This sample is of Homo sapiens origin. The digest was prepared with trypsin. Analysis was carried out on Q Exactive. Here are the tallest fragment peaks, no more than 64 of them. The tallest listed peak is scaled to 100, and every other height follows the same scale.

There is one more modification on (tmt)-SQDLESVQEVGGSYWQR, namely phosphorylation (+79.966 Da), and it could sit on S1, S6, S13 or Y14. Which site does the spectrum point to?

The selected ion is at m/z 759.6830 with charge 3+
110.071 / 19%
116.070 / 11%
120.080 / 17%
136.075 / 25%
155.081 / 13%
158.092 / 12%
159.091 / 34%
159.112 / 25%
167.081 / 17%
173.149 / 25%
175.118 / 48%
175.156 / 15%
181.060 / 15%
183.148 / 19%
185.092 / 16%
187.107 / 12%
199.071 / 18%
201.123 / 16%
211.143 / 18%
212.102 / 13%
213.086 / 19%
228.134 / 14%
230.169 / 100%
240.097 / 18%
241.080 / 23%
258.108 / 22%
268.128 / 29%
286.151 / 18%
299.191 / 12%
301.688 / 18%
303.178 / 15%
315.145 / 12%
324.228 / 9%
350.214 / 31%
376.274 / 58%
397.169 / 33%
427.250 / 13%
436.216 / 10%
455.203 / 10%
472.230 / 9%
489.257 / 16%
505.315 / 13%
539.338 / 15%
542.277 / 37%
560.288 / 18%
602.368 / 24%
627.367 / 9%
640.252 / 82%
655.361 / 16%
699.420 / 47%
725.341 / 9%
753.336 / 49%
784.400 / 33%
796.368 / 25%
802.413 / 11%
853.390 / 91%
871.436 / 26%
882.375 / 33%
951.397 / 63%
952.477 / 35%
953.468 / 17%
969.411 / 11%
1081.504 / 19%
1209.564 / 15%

Looking at b(1) at 397.169, b(3) at 640.252 and b(4) at 753.336, the match is with S1, not with S6. Agreement with b(3) at 640.252, b(4) at 753.336 and y(7) at 853.390 is found for S1 but not for S13. The ion evidence from b(3) at 640.252, b(4) at 753.336 and y(7) at 853.390 matches a modified S1 and not a modification on Y14. site: S1 | peptide: (tmt)-S(ph)QDLESVQEVGGSYWQR.

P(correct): 0.99
Marked peaks:
- y(1), 175.118
- y(2), 303.178
- y(3), 489.257
- y(6), 796.368
- y(7), 853.390
- y(8), 952.477
- y(9), 1081.504
- y(10), 1209.564
- b(1), 397.169
- b(3), 640.252
- b(4), 753.336
- b(5), 882.375
- b(6), 969.411
- y(1)-NH3, 158.092
- y(2)-NH3, 286.151
- y(3)-NH3, 472.230
- b(2)-H3PO4, 427.250
- b(3)-H3PO4, 542.277
- b(4)-H3PO4, 655.361
- b(5)-H3PO4, 784.400
- b(6)-H3PO4, 871.436
- b(6)-H2O, 951.397
- a(4), 725.341
- internal SV-CO, 159.112
- internal SV, 187.107
- internal VQ, 228.134
- internal QE-H2O, 240.097
- internal QE, 258.108
- internal WQ, 315.145
- imm Y, 136.075
- imm W, 159.091
- cleaved tag, 230.169